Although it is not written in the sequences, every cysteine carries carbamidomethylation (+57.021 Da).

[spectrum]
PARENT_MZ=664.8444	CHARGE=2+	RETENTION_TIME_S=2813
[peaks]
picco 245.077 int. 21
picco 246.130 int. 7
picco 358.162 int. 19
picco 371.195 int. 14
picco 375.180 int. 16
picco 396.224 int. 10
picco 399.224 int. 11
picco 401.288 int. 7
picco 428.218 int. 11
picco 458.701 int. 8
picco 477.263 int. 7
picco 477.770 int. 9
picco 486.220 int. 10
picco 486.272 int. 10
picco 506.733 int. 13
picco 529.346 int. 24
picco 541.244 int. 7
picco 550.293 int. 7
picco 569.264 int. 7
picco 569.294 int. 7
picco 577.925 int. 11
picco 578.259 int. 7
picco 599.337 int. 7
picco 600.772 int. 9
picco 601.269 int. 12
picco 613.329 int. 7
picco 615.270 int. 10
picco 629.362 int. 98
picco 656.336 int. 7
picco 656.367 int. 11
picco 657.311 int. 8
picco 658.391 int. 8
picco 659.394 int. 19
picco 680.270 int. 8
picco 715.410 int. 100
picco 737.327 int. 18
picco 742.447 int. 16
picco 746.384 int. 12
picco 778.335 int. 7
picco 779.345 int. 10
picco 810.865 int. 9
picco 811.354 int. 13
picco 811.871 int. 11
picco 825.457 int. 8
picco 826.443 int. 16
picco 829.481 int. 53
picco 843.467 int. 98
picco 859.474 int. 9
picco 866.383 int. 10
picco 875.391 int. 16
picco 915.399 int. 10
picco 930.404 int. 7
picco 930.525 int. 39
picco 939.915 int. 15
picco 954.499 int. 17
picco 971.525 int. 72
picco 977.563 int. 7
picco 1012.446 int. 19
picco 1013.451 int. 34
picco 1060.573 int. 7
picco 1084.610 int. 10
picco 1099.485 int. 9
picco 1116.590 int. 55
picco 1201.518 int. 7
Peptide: unknown

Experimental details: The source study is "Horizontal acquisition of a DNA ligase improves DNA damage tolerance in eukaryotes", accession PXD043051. Species: Adineta vaga. Sample details: material: whole animal soluble protein extract. Proteolysis was carried out with trypsin. Data acquired on timsTOF Pro.